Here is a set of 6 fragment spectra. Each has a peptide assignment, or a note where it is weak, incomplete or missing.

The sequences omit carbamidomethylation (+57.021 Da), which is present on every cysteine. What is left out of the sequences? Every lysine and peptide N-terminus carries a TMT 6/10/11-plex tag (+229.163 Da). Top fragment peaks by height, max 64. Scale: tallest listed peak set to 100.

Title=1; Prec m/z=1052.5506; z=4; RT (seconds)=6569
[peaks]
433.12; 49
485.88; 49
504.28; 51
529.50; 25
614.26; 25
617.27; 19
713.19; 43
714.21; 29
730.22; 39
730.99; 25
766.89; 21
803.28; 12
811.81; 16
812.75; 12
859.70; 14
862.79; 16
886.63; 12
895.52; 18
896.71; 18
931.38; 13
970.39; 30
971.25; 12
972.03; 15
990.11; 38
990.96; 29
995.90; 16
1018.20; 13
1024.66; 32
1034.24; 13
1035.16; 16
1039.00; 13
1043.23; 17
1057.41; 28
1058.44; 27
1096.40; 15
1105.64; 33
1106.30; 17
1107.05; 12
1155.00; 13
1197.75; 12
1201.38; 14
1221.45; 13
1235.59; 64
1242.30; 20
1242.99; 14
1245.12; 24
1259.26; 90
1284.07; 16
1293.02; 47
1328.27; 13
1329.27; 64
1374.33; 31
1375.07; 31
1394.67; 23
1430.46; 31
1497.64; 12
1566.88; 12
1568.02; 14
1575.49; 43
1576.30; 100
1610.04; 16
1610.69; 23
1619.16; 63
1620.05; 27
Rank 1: ASLLVSNQN[+0.9840]GNMYTSSVYGSLASVLAQYSPQQLAGK isolated at M+1 (65%); alternatively ASLLVSN[+0.9840]QNGNMYTSSVYGSLASVLAQYSPQQLAGK isolated at M+1 (15%); alternatively ASLLVSNQNGN[+0.9840]MYTSSVYGSLASVLAQYSPQQLAGK isolated at M+1 (10%); alternatively none of these (10%)
Interpreted peaks under the best match: y(2) (433.12); y(7)(2+) (485.88); y(3) (504.28); b(4) (614.26); y(4) (617.27); b(5) (713.19); b(12)(2+) (730.22); y(12)(2+) (766.89); y(15)(2+) (895.52); y(7) (970.39); y(7) isotope (971.25); y(8) (1057.41); y(19)-H2O(2+) (1096.40); y(19)(2+) (1105.64); y(20)(2+) (1155.00); b(22)-H2O(2+) (1235.59); y(22)(2+) (1242.30); y(23)(2+) (1293.02); y(24)(2+) (1374.33); b(28)(2+) (1575.49); b(29)(2+) (1619.16)

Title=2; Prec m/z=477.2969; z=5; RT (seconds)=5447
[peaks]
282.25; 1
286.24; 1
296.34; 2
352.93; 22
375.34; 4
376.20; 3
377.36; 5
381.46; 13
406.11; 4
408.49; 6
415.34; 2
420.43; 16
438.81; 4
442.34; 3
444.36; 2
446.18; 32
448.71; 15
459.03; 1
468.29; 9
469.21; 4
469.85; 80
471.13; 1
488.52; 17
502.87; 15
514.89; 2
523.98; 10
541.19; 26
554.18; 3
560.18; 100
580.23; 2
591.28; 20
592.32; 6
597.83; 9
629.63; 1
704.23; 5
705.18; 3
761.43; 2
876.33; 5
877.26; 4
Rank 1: TPYLGDVAIVVHPGKK isolated at M+1 (99%)
Interpreted peaks: b(4)(2+) (352.93); y(8)(3+) (446.18); y(9)(3+) (469.85); y(10)(3+) (502.87); b(8)(2+) (523.98); y(11)(3+) (541.19); y(12)(3+) (560.18); b(9)(2+) (580.23); b(3) (591.28); b(3) isotope (592.32); y(13)(3+) (597.83); b(4) (704.23); b(6) (876.33); b(6) isotope (877.26)

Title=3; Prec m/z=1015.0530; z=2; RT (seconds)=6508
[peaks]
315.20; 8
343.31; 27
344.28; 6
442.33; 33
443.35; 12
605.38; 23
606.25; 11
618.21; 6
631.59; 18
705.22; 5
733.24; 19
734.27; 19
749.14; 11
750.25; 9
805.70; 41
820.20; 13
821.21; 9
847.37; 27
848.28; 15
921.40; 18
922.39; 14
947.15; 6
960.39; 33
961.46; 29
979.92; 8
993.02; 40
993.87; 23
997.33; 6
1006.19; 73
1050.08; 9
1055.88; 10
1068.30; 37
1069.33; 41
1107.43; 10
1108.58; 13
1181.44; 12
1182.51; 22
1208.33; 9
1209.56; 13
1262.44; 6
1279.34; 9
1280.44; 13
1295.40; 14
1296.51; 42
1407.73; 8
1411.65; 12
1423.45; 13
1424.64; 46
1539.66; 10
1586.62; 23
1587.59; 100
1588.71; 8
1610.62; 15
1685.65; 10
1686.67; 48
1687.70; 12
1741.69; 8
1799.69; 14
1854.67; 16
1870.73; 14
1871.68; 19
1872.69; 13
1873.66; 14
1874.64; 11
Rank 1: LVYQN[+0.9840]IFTAMQAMIR (70%); alternatively LVYQ[+0.9840]NIFTAMQAMIR (20%)
Interpreted peaks under the best match: a(1) (315.20); b(1) (343.31); b(2) (442.33); b(2) isotope (443.35); b(3) (605.38); b(3) isotope (606.25); y(5) (618.21); a(4) (705.22); b(4) (733.24); y(6) (749.14); y(7) (820.20); y(7) isotope (821.21); y(8) (921.40); parent-H2O(2+) (1006.19); y(9) (1068.30); b(7) (1108.58); y(10) (1181.44); b(8) (1209.56); b(9)-H2O (1262.44); b(9) (1280.44); y(11) (1296.51); y(12)-NH3 (1407.73); b(10) (1411.65); y(12) (1424.64); b(11) (1539.66); y(13) (1587.59); y(13) isotope (1588.71); b(12) (1610.62); y(14) (1686.67); y(14) isotope (1687.70); b(13) (1741.69); b(14) (1854.67)

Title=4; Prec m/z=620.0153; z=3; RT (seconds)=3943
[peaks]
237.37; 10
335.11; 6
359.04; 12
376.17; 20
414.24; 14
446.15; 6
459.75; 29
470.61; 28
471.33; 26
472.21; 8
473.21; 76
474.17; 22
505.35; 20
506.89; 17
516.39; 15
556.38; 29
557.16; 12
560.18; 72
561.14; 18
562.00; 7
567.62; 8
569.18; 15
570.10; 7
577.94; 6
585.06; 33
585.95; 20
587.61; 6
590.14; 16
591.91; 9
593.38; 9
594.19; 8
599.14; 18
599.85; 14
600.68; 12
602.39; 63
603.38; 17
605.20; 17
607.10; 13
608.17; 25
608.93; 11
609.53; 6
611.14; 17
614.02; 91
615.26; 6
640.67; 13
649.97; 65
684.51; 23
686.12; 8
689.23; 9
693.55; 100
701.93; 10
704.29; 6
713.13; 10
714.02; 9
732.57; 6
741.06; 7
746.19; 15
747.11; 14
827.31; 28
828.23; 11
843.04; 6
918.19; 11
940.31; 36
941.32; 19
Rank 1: NLEQILN[+0.9840]GGESPK (90%)
Interpreted peaks: y(1) (376.17); y(7)(2+) (459.75); b(6)(2+) (470.61); y(2) (473.21); y(2) isotope (474.17); y(8)(2+) (516.39); y(3) (560.18); y(3) isotope (561.14); b(3)-NH3 (569.18); b(3)-NH3 isotope (570.10); b(9)(2+) (585.06); parent-H2O(3+) (614.02); b(10)-H2O(2+) (640.67); b(10)(2+) (649.97); y(4) (689.23); b(11)(2+) (693.55); y(5) (746.19); b(5) (827.31); b(5) isotope (828.23); b(6) (940.31); b(6) isotope (941.32)

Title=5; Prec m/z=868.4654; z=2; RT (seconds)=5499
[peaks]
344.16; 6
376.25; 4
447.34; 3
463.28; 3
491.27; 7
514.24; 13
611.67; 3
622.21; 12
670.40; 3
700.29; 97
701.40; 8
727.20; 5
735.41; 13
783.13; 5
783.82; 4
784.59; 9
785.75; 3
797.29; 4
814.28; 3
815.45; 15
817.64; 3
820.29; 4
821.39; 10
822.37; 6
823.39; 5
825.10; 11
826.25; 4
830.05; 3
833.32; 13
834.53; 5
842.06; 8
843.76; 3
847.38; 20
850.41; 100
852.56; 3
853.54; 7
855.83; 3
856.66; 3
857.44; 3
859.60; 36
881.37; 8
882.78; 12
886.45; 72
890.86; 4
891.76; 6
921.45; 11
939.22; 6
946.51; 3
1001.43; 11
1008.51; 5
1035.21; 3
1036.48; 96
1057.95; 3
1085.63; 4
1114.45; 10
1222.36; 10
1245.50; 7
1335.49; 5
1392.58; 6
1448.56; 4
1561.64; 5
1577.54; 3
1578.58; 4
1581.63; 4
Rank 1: NFMLDAN[+0.9840]GELLIR (99%)
Interpreted peaks: b(1) (344.16); a(2) (463.28); b(2) (491.27); y(4) (514.24); b(3) (622.21); y(6) (700.29); y(6) isotope (701.40); b(4) (735.41); y(7)-H2O (797.29); y(7) (815.45); b(5)-NH3 (833.32); b(5) (850.41); parent-H2O(2+) (859.60); y(8) (886.45); b(6) (921.45); y(9) (1001.43); a(7) (1008.51); b(7) (1036.48); y(10) (1114.45); b(9) (1222.36); y(11) (1245.50); b(10) (1335.49); y(12) (1392.58); b(11) (1448.56); b(12) (1561.64)

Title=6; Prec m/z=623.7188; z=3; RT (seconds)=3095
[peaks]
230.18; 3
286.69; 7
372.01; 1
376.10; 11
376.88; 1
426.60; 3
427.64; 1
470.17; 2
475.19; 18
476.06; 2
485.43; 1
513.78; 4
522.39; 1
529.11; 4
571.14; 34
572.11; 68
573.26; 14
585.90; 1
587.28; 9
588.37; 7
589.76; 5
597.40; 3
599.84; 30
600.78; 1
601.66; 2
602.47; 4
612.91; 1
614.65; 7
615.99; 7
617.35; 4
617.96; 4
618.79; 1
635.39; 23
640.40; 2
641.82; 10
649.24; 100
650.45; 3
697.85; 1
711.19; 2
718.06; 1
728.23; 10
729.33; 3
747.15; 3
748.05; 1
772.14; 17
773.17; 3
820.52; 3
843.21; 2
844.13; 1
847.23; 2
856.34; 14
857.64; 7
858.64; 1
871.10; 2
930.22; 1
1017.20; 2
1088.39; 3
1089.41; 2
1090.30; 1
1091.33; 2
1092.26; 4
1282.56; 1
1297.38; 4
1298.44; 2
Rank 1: KPPASSN[+0.9840]GVPVK (98%)
Interpreted peaks: y(3)(2+) (286.69); y(1) (376.10); b(4)(2+) (426.60); b(5)(2+) (470.17); y(2) (475.19); y(2) isotope (476.06); b(6)(2+) (513.78); b(7)(2+) (571.14); y(3) (572.11); y(3) isotope (573.26); b(1) (587.28); b(8)(2+) (599.84); y(11)(2+) (641.82); b(9)(2+) (649.24); y(5) (728.23); y(5) isotope (729.33); b(11)(2+) (747.15); y(9) (1088.39); y(9) isotope (1089.41); y(11) (1282.56)

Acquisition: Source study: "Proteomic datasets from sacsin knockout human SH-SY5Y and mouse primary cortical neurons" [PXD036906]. The sample was prepared from Mus musculus. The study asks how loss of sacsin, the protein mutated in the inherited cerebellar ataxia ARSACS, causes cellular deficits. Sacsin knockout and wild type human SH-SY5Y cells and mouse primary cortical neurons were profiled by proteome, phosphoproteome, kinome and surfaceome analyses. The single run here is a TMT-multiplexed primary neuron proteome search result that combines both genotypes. Digested with trypsin. Fragmentation by CID. Expect fragment mass errors of up to 0.5 m/z.